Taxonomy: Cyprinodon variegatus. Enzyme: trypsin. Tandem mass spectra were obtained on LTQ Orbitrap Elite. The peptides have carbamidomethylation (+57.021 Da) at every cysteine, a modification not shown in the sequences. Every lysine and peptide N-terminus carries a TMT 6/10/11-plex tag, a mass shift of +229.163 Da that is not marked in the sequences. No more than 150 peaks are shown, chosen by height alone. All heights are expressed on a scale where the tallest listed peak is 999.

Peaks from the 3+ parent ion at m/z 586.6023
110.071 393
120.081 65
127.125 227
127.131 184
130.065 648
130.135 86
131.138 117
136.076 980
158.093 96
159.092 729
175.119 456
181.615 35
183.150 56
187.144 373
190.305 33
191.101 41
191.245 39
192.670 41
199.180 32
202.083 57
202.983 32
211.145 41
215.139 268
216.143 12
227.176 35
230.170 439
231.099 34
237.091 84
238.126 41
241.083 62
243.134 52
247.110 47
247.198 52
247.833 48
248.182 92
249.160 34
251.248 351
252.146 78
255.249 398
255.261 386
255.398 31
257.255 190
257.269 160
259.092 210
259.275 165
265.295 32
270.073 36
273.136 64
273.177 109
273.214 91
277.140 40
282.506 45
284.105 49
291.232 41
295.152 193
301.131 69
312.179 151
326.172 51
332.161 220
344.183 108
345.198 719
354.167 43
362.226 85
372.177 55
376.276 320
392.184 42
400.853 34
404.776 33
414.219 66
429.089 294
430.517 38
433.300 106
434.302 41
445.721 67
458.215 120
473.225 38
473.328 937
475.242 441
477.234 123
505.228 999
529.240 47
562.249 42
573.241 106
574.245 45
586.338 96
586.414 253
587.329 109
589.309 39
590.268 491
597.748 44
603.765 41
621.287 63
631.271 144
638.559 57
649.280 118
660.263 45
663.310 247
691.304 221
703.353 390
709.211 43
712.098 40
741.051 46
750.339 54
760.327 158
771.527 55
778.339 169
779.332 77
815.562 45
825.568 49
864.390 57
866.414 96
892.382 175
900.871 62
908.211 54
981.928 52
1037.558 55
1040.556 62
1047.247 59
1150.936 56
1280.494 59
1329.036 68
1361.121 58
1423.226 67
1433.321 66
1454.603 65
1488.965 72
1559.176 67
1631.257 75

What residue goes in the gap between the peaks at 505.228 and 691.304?
The spacing of 186.076 matches tryptophan (W), whose residue mass is 186.079.

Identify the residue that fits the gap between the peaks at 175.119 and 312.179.
The separation is 137.060, consistent with histidine (H) at residue mass 137.059.

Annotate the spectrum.
immonium H at 110.07 | reporter at 127.13 | reporter at 127.13 | reporter at 130.14 | reporter at 131.14 | immonium Y at 136.08 | y1-NH3 at 158.09 | immonium W at 159.09 | y1 at 175.12 | SN internal at 202.08 | tag ion at 230.17 | y3++ at 238.13 | YH-CO internal at 273.14 | y2-NH3 at 295.15 | YH internal at 301.13 | y2 at 312.18 | b1 at 345.20 | YLD internal at 392.18 | y3-NH3 at 458.22 | y3 at 475.24 | a2 at 477.23 | b2 at 505.23 | LDYH internal at 529.24 | y4-NH3 at 573.24 | y4-NH3 iso1 at 574.25 | y4 at 590.27 | a3 at 663.31 | b3 at 691.30 | y5 at 703.35 | a4 at 750.34 | b4-H2O at 760.33 | b4 at 778.34 | a5 at 864.39 | y6 at 866.41 | b5 at 892.38

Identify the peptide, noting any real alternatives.
N[Deamidated]CWSNYLDYHR
Match probability: 99%

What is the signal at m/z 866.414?
Assignment for m/z 866.414: y6, i.e. the last 6 residues (YLDYHR), charge 1+.